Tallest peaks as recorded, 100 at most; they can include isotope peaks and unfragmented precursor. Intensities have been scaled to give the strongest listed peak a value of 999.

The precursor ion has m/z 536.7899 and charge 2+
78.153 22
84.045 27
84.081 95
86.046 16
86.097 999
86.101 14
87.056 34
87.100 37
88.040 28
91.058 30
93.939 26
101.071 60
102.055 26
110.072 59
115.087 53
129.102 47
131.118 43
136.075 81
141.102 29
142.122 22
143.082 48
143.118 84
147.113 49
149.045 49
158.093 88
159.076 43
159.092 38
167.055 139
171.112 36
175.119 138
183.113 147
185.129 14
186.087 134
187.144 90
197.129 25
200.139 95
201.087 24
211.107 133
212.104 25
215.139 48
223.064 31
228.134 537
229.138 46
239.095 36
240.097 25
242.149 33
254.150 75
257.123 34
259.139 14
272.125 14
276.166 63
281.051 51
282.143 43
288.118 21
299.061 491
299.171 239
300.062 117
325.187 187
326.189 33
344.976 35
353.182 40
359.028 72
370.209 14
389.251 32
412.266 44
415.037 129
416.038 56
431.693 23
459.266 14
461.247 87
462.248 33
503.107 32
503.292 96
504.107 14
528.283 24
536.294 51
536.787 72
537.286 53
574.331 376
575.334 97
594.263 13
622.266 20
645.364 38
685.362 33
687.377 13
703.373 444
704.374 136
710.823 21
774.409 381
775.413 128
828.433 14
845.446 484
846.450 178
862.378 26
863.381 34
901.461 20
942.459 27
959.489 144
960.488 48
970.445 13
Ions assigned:
mz,ion
84.045,immonium E-H2O
86.097,immonium L/I
87.056,immonium N
87.100,immonium L/I iso1
102.055,immonium E
115.087,internal-AA-CO
143.082,internal-AA
158.093,y1-NH3
175.119,y1
186.087,internal-NA
187.144,internal-LT-CO
197.129,internal-LT-H2O
200.139,a2
201.087,internal-AE
211.107,b2-NH3
215.139,internal-LT
228.134,b2
229.138,b2 iso1
257.123,internal-NAA
259.139,y2-NH3
272.125,internal-AAE
276.166,y2
282.143,b3-NH3
299.171,b3
353.182,b4-NH3
370.209,b4
389.251,y3
503.292,y4
528.283,parent-NH3 2+
536.787,parent 2+
537.286,parent 2+ iso1
574.331,y5
575.334,y5 iso1
685.362,y6-H2O
703.373,y6
704.374,y6 iso1
774.409,y7
775.413,y7 iso1
845.446,y8
846.450,y8 iso1
942.459,y9-NH3
959.489,y9
960.488,y9 iso1
Shortlist:
  LNAAEANLTR | 99%
Mods: none | Formula: C44H77N15O16 | Monoisotopic mass: 1071.5673 Da | Share of listed intensity explained: 65% | Backbone bonds with an ion: 9 of 9 | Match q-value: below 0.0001 | Order not fixed by the main ion series: none

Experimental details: The biological material was derived from Paracoccus denitrificans SD1. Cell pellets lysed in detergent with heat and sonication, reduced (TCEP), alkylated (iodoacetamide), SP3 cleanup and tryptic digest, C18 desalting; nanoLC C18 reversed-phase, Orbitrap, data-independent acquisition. Experimental condition: material: cells. The protein sample was treated with trypsin for digestion. For these measurements the instrument was Orbitrap Exploris 480 and fragmentation was done by HCD.